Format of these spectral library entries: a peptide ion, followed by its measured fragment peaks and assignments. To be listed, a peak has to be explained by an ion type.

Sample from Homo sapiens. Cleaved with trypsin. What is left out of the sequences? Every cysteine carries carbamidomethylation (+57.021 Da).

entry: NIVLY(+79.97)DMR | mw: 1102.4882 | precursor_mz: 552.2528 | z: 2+
mass/charge	Int.	Annotation
228.133	4	b2
421.182	3	y3
438.689	5	y6++
571.214	4	int(VLY(+79.97)D)
603.189	4	int(LY(+79.97)DM)
664.217	34	y4
777.301	63	y5
859.338	3	y6-NH3
876.370	100	y6
END
Confidence in the match: secure, 99%